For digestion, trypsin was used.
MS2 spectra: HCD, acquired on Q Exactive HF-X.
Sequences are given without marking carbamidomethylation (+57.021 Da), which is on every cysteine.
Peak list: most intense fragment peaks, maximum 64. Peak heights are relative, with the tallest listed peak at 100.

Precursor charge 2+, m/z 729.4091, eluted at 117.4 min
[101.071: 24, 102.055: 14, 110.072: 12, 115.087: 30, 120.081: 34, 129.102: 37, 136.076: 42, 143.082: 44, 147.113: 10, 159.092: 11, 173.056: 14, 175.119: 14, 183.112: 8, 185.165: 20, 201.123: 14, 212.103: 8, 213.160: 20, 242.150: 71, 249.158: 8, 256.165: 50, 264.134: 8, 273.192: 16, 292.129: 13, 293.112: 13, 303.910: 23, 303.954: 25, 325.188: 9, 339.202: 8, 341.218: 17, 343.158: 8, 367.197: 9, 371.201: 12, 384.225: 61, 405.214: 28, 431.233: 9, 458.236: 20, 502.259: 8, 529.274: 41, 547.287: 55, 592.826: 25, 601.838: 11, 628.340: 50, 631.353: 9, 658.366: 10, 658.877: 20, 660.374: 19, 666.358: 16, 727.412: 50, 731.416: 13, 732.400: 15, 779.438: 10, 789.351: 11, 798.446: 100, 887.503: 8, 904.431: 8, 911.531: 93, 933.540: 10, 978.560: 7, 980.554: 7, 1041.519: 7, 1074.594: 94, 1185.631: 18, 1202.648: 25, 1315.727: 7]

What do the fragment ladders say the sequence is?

With a charge of 2+, the precursor at m/z 729.4091 amounts to 1456.804 Da as a neutral molecule.

y series, C-terminal residue first, counted from water plus a proton (19.018):
y1 147.113: +128.095 = K
y3 371.201: +224.088 = a gap that fits H + S (order open)
y4 458.236: +87.035 = S
y5 529.274: +71.038 = A
y6 628.340: +99.066 = V
y7 727.412: +99.072 = V
y8 798.446: +71.034 = A
y9 911.531: +113.085 = L/I
y10 1074.594: +163.063 = Y
y11 1202.648: +128.054 = Q
y12 1315.727: +113.079 = L/I
MH+ minus the last y ion: 142.08 = possibly A + A

b series, N-terminal end first, starting from the mass of a proton (1.007):
b? 143.082: +142.075 = possibly A + A
b? 256.165: +113.083 = L/I
b? 384.225: +128.060 = Q
b? 547.287: +163.062 = Y
b? 660.374: +113.087 = L/I
b? 731.416: +71.042 = A

Combined: [142.075 Da]LQYLAVVAS[224.088 Da]K. These steps give only the mass of each gap. L = Leu or Ile.

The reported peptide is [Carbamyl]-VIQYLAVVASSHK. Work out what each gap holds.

[Carbamyl]-V accounts for the 142.075 gap (calc. 142.074).
SH accounts for the 224.088 gap (calc. 224.091).
Calculated mass 1456.804 Da; observed 1456.804 Da.

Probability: 90%
Peaks accounted for:
798.446 y8+
1074.594 y10+
911.531 y9+
242.150 internal IQ
384.225 b3+
547.287 b4+
727.412 y7+
256.165 b2+
628.340 y6+
143.082 b1+
136.076 imm(Y)
529.274 y5+
129.102 y1-H2O+
115.087 a1+
405.214 internal IQY
592.826 y11-H2O++
1202.648 y11+
101.071 imm(Q)
458.236 y4+
660.374 b5+
1185.631 y11-NH3+
341.218 internal AVVA
292.129 internal QY
731.416 b6+
110.072 imm(H)
371.201 y3+
601.838 y11++
658.366 y12++
147.113 y1+
367.197 b3-NH3+
264.134 internal QY-CO
1315.727 y12+